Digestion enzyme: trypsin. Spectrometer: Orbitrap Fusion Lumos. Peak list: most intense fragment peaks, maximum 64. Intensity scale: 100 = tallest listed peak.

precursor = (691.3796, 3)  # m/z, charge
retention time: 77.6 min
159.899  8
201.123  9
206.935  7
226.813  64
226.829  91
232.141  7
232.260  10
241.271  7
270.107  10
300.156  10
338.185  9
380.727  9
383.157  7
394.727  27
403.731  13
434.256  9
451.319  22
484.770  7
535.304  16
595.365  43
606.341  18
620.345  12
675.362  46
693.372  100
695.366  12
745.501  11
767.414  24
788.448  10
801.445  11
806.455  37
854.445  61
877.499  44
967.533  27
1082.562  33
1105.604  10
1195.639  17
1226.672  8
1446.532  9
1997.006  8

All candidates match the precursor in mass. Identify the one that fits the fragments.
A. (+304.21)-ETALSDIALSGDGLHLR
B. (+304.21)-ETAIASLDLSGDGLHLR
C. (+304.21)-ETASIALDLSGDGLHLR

C, sequence (+304.21)-ETASIALDLSGDGLHLR. The counts of b and y ions that match are 9 for A, 11 for B and 13 for C.

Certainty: 99%
Interpreted peaks: 201.123 = internal-SI, 300.156 = internal-ALD, 434.256 = b1+, 535.304 = b2+, 595.365 = y5+, 606.341 = b3+, 675.362 = b4-H2O+, 693.372 = b4+, 767.414 = y7+, 788.448 = b5-H2O+, 806.455 = b5+, 854.445 = y8+, 877.499 = b6+, 967.533 = y9+, 1082.562 = y10+, 1105.604 = b8+, 1195.639 = y11+